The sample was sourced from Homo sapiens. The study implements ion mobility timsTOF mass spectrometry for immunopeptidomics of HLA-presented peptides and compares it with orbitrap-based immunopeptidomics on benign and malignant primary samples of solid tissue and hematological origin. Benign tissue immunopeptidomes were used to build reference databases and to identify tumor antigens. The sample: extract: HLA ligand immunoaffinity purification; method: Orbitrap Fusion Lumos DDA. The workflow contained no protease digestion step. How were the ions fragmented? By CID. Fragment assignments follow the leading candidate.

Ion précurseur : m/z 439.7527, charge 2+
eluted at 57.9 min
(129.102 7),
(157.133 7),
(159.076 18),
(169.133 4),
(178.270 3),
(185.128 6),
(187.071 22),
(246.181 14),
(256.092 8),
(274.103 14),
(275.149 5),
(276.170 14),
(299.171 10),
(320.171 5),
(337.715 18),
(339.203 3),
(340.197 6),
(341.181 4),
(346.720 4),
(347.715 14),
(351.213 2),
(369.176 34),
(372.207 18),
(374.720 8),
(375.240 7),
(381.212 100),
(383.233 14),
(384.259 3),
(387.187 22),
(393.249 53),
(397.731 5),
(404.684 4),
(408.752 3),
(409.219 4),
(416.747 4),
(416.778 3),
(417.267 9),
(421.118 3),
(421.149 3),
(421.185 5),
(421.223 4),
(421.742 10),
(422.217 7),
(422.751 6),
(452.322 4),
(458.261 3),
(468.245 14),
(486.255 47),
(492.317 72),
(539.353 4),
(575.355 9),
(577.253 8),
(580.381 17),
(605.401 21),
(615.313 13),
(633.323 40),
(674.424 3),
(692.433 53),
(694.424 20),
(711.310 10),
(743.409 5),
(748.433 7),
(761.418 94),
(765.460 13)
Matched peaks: a2 (159.076), b2 (187.071), y2 (246.181), b3-H2O (256.092), b3 (274.103), internal FK (276.170), y6-H2O++ (337.715), y6++ (346.720), b4-H2O (369.176), b7-H2O++ (372.207), y3-H2O (375.240), b7++ (381.212), b4 (387.187), y3 (393.249), a5 (458.261), b5-H2O (468.245), b5 (486.255), y4 (492.317), y5 (605.401), b6-H2O (615.313), b6 (633.323), y6-H2O (674.424), y6 (692.433), b7-H2O (743.409), b7 (761.418)
Call: DASLVFKV
P(correct): 0.99
Elemental formula: C41H67N9O12; Precursor error: -0.1 ppm; Share of listed intensity explained: 73%; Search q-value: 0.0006; Taxon: Homo sapiens; Neutral mass: 877.491 Da